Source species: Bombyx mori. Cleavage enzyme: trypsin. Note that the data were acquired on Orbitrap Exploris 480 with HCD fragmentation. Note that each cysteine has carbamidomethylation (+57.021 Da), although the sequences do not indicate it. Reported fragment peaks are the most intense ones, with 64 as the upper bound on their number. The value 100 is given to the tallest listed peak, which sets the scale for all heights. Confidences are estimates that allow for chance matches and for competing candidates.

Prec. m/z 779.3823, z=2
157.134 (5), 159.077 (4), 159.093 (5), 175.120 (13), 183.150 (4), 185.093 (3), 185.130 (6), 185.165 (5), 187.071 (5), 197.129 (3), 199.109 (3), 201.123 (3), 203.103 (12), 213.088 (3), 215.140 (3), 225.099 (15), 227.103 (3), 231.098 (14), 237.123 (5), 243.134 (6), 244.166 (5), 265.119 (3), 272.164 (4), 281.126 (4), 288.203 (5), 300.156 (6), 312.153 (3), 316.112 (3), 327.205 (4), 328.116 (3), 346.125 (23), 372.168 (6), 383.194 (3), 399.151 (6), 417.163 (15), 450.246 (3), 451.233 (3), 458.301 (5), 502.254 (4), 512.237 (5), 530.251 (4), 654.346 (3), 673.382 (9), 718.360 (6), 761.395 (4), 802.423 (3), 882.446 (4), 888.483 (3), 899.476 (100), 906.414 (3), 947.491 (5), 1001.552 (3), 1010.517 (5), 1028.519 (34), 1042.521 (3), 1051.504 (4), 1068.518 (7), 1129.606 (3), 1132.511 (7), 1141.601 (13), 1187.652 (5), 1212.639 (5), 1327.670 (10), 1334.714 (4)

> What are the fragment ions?
175.120	y1
673.382	y6
802.423	y7
899.476	y8
450.246	y8++
1028.519	y9
1141.601	y10
1212.639	y11
1327.670	y12
231.098	b2
346.125	b3
417.163	b4
530.251	b5
882.446	y8-NH3
1010.517	y9-H2O
213.088	b2-H2O
328.116	b3-H2O
399.151	b4-H2O
512.237	b5-H2O
203.103	a2
502.254	a5
157.134	int. AL-CO
159.077	int. DA-CO
185.130	int. AL
187.071	int. DA
199.109	int. EP-CO
215.140	int. LE-CO
227.103	int. EP
243.134	int. LE
300.156	int. DAL
159.093	imm W

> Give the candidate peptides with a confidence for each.
TEDALEPEGAWLAR
Conf.: confident
Alternative assignments: nothing close

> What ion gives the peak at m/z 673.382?
For m/z 673.382, the assignment is y6: the last 6 residues (GAWLAR), charge 1+.

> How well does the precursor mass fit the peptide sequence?
From the calculated m/z, 779.3808, an error of +1.9 ppm follows.

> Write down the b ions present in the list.
b2, b3, b4 and b5.